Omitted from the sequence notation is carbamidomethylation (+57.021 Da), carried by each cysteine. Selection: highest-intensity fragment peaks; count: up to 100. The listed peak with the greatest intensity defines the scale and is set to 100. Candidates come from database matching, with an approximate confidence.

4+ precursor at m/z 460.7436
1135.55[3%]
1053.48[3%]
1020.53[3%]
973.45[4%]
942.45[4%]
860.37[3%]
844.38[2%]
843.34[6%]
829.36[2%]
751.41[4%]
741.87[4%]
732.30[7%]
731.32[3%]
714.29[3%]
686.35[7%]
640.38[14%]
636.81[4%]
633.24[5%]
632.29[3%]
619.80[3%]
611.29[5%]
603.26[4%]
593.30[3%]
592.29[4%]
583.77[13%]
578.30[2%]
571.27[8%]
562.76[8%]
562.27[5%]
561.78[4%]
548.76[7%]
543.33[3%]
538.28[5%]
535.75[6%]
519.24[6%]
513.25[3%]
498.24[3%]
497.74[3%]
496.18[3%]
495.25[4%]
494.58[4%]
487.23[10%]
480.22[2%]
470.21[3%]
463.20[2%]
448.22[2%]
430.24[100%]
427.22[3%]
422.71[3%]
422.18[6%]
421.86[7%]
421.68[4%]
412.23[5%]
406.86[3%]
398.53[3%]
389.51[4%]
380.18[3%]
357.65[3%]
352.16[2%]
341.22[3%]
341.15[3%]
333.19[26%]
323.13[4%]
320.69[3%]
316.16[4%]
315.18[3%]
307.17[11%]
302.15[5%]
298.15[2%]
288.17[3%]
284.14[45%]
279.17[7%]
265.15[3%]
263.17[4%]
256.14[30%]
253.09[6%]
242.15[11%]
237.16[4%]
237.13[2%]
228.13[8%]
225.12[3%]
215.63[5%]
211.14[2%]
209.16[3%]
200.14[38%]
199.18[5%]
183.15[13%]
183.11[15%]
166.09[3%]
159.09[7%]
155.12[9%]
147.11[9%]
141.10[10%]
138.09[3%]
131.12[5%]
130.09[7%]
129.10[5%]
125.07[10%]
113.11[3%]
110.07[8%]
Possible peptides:
* NLLQVHDHN[+0.9840]QPIPWK	65%
* NLLQVHDHNQ[+0.9840]PIPWK	35%
Source protein: SREBP regulating gene protein (SPRING1, Q9H741)
Protein positions: 46-60
Observed mass: 1838.945 Da
Matched peaks (first sequence):
110.07: immonium H
129.10: y1-H2O
130.09: y1-NH3
147.11: y1
159.09: immonium W
200.14: a2
215.63: y3²⁺
228.13: b2
315.18: y2-H2O
316.16: y2-NH3
320.69: y5²⁺
333.19: y2
341.15: int N[+0.9840]QP
341.22: b3
352.16: int VHD
412.23: y3-H2O
430.24: y3
480.22: int QVHD
496.18: int DHN[+0.9840]Q
538.28: y13³⁺
543.33: y4
636.81: y10²⁺
640.38: y5
686.35: y11²⁺
741.87: y12-NH3²⁺
751.41: y6-NH3
1020.53: y8
1135.55: y9

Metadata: The sample under study is from Homo sapiens. The proteins had been digested by trypsin. Precursor fragmentation: HCD.